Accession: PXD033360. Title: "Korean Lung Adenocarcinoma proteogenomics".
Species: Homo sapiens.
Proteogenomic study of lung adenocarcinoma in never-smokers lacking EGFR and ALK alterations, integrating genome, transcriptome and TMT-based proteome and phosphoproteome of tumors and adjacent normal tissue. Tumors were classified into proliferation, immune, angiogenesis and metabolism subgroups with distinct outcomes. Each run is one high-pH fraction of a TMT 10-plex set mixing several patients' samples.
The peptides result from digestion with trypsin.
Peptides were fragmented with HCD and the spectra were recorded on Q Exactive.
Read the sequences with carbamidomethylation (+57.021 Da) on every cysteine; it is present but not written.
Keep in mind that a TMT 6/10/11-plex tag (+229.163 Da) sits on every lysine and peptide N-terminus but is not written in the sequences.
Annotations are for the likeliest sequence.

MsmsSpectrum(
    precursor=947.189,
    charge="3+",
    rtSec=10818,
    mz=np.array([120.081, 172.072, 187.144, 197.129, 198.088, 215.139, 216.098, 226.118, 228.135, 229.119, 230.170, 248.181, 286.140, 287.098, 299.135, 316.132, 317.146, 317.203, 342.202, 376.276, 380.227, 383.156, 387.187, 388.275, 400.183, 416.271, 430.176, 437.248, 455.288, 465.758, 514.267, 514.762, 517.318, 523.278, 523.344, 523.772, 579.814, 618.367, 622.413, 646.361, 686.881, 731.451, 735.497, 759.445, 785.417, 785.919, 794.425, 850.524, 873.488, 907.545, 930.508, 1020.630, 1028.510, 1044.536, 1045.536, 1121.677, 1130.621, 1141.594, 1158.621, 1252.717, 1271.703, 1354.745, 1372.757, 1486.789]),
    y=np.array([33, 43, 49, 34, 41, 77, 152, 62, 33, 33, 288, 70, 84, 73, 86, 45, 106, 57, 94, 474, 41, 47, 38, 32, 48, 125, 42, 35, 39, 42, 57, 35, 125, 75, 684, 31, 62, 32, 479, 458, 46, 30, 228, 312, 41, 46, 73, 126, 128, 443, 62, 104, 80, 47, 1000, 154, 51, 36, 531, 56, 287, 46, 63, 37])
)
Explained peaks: y(1) at 376.276 | y(2) at 523.344 | y(3) at 622.413 | y(4) at 735.497 | y(5) at 850.524 | y(6) at 907.545 | y(7) at 1020.630 | y(8) at 1121.677 | y(9) at 1252.717 | b(1) at 317.203 | b(2) at 416.271 | b(3) at 517.318 | b(4) at 646.361 | b(5) at 759.445 | b(6) at 873.488 | b(7) at 930.508 | b(8) at 1045.536 | b(9) at 1158.621 | b(10) at 1271.703 | b(11) at 1372.757 | b(12) at 1486.789 | b(8)-NH3 at 1028.510 | b(9)-NH3 at 1141.594 | b(11)-H2O at 1354.745 | a(2) at 388.275 | a(4) at 618.367 | a(5) at 731.451 | a(9) at 1130.621 | int NG at 172.072 | int IT-CO at 187.144 | int IT-H2O at 197.129 | int TN-H2O at 198.088 | int IT at 215.139 | int TN at 216.098 | int LN at 228.135 | int DI at 229.119 | int GDI at 286.140 | int NGD at 287.098 | int TNT-H2O at 299.135 | int TNT at 317.146 | int DII at 342.202 | int TLGD at 387.187 | int LNGD at 400.183 | imm. F at 120.081 | tag ion at 230.170
Putative peptide: SVTELNGDIITNTMTLGDIVFK, secure, 99%
Modifications: only the fixed ones | Share of listed intensity explained: 89% | Cleavages seen: 21 of 21 | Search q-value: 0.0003